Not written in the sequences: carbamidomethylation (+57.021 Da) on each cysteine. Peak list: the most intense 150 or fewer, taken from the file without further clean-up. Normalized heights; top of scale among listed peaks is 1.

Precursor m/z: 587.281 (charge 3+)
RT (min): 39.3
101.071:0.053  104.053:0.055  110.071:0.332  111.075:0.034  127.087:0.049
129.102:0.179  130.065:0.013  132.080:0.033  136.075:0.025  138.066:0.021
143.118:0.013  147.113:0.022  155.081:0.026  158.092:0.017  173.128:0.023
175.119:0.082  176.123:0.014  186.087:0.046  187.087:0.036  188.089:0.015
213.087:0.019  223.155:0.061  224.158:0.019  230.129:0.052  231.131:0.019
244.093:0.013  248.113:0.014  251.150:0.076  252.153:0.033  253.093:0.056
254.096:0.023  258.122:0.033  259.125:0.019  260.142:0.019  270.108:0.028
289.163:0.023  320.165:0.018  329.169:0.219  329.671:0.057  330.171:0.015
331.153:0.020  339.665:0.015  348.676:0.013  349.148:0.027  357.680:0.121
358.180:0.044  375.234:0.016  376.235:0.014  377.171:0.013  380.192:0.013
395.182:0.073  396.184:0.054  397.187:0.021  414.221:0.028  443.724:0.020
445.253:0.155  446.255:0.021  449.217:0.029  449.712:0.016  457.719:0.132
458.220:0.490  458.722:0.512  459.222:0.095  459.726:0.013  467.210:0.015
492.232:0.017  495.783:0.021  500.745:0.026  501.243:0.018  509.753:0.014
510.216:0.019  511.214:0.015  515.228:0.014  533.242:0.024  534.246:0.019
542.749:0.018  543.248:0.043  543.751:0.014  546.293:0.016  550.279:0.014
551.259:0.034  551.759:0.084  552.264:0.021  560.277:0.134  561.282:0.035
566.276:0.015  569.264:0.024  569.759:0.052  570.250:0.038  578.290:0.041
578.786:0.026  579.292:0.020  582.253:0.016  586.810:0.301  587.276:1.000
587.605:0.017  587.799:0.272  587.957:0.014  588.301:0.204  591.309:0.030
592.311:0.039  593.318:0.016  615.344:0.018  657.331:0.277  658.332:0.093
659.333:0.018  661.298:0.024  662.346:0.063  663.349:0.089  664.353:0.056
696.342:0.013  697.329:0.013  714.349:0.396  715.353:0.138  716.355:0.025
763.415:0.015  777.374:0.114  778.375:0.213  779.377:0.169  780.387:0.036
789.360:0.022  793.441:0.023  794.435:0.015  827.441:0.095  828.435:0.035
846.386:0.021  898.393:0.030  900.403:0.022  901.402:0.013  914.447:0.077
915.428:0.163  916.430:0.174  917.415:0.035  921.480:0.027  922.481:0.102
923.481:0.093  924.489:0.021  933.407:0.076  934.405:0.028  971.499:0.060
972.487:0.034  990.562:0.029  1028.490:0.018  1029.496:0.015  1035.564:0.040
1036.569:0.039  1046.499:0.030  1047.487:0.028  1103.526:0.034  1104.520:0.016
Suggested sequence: MKGTDQQGSLGPDGVNR (confidence 99%)
PTMs: none; Formula: C70H118N24O27S; Explained intensity: 29%; Bond coverage: 12 of 16; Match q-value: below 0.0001; Precursor neutral mass: 1758.821 Da
Peaks accounted for: 101.07 is imm(Q) | 104.05 is imm(M) | 158.09 is y1-NH3 | 175.12 is y1 | 176.12 is y1 isotope | 258.12 is b5-H2O^2+ | 260.14 is b2 | 270.11 is int. GPD | 289.16 is y2 | 320.17 is y6-H2O^2+ | 329.17 is y6^2+ | 329.67 is y6^2+ isotope | 330.17 is y6^2+ 2nd isotope | 331.15 is b6^2+ | 348.68 is y7-H2O^2+ | 357.68 is y7^2+ | 358.18 is y7^2+ isotope | 395.18 is b7^2+ | 414.22 is y8^2+ | 445.25 is y4 | 446.26 is y4 isotope | 449.22 is y9-NH3^2+ | 467.21 is b9^2+ | 515.23 is b5-H2O | 533.24 is b5 | 543.25 is y5-NH3 | 550.28 is y11^2+ | 560.28 is y5 | 561.28 is y5 isotope | 657.33 is y6 | 658.33 is y6 isotope | 659.33 is y6 2nd isotope | 661.30 is b6 | 696.34 is y7-H2O | 697.33 is y7-NH3 | 714.35 is y7 | 715.35 is y7 isotope | 716.36 is y7 2nd isotope | 789.36 is b7 | 827.44 is y8 | 846.39 is b8 | 933.41 is b9 | 934.41 is b9 isotope | 971.50 is y10 | 1028.49 is b10-H2O | 1029.50 is b10-H2O isotope | 1046.50 is b10 | 1103.53 is b11
Probable second peptide in the scan: AWHDASESIR (2+, m/z 586.28): 375.23 is y3 | 591.31 is y5 | 662.35 is y6 | 777.37 is y7

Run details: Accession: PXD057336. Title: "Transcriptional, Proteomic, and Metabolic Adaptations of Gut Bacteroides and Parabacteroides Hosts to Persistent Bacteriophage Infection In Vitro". Digestion: trypsin. The peptide ions were fragmented by HCD; the mass spectrometer was Orbitrap Exploris 480.